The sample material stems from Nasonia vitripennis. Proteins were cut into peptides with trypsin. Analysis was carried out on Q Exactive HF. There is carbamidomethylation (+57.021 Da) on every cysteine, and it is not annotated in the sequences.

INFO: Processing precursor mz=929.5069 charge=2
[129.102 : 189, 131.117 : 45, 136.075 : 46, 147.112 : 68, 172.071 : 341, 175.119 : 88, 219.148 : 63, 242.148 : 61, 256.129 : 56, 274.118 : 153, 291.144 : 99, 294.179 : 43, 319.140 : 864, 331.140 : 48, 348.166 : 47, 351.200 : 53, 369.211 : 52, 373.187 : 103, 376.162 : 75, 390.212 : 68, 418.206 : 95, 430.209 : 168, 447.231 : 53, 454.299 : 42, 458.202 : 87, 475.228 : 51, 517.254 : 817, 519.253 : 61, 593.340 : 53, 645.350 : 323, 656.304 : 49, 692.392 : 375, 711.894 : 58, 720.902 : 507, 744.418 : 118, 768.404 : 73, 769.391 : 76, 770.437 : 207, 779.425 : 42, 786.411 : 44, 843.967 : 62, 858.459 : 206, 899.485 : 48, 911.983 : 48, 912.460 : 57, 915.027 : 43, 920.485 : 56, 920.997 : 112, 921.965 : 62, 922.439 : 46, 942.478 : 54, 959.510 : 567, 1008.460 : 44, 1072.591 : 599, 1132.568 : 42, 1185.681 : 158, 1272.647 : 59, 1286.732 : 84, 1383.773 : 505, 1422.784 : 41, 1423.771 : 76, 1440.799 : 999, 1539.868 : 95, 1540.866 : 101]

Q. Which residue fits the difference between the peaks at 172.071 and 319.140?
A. The spacing of 147.069 matches phenylalanine (F), whose residue mass is 147.068.

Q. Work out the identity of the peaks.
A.
| m/z | ion |
|---|---|
| 175.119 | y1+ |
| 517.254 | y4+ |
| 645.350 | y5+ |
| 744.418 | y6+ |
| 858.459 | y7+ |
| 959.510 | y8+ |
| 1072.591 | y9+ |
| 1185.681 | y10+ |
| 593.340 | y10++ |
| 1286.732 | y11+ |
| 1383.773 | y12+ |
| 692.392 | y12++ |
| 1440.799 | y13+ |
| 720.902 | y13++ |
| 1539.868 | y14+ |
| 770.437 | y14++ |
| 843.967 | y15++ |
| 172.071 | b2+ |
| 319.140 | b3+ |
| 418.206 | b4+ |
| 475.228 | b5+ |
| 786.411 | b8+ |
| 942.478 | y8-NH3+ |
| 1422.784 | y13-H2O+ |
| 1423.771 | y13-NH3+ |
| 711.894 | y13-H2O++ |
| 458.202 | b5-NH3+ |
| 656.304 | b7-NH3+ |
| 768.404 | b8-H2O+ |
| 769.391 | b8-NH3+ |
| 291.144 | a3+ |
| 390.212 | a4+ |
| 447.231 | a5+ |
| 920.997 | precursor-NH3++ |
| 256.129 | int(GPT) |
| 369.211 | int(GPTI) |
| 1540.866 | y14+ iso1 |

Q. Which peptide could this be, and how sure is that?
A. GNFVGPTIITNVKPNMR
Match probability: 0.99